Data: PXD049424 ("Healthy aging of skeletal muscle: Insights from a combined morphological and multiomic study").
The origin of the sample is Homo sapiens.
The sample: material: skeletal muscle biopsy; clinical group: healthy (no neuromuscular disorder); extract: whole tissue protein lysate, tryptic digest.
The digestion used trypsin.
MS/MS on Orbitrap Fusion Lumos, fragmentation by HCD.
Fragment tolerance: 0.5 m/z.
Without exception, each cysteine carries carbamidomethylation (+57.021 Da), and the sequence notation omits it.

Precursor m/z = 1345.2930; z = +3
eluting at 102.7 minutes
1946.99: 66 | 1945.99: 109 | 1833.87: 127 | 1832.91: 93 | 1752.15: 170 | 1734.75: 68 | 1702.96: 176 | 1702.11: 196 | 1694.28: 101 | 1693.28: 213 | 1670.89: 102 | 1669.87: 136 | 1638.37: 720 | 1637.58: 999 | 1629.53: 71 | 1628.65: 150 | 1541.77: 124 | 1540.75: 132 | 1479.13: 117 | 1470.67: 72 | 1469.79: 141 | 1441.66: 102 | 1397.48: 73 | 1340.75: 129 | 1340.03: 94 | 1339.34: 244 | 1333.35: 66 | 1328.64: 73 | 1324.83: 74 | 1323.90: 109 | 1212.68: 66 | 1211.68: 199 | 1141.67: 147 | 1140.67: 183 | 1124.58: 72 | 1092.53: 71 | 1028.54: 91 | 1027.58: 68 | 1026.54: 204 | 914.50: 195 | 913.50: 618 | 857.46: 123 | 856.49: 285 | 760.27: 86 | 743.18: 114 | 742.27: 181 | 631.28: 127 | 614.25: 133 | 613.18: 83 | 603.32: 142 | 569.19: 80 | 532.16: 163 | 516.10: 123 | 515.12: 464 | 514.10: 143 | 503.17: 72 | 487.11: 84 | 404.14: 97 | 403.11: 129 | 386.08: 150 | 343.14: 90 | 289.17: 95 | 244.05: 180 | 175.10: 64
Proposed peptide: QCNEVEPGYYFATLDHYLYEAEEANLGPGVSIVER selected as M+1 75%
Observed mass: 4032.857 Da (M+1 peak)
Annotation:
* 1637.58 = y29²⁺ or b28²⁺
* 913.50 = y9
* 515.12 = b4-NH3
* 856.49 = y8
* 1339.34 = prec-H2O³⁺
* 1693.28 = y30-NH3²⁺ or y30-H2O²⁺
* 1026.54 = y10
* 1211.68 = y12
* 1702.11 = y30²⁺
* 914.50 = y9 M+1
* 1140.67 = y11
* 742.27 = b6-H2O
* 532.16 = b4
* 386.08 = b3-NH3
* 1141.67 = y11 M+1
* 514.10 = b4-H2O or y10²⁺
* 603.32 = y5
* 1469.79 = y14
* 1669.87 = y16
* 614.25 = b5-NH3
* 1540.75 = y15
* 1340.75 = y13
* 403.11 = b3
* 1833.87 = y17 M+1
* 631.28 = b5
* 1541.77 = y15 M+1
* 857.46 = y8 M+1
* 516.10 = b4-NH3 M+1
* 1479.13 = y26²⁺
* 743.18 = b6-H2O M+1
* 1945.99 = y18
* 1323.90 = y24²⁺
* 1441.66 = b12-NH3
* 1670.89 = y16 M+1
* 289.17 = b2
* 1832.91 = y17
* 760.27 = b6
* 613.18 = b5-H2O
* 1397.48 = y25²⁺
* 1470.67 = y14 M+1
* 1027.58 = y10 M+1
* 1946.99 = y18 M+1
* 1212.68 = y12 M+1
* 175.10 = y1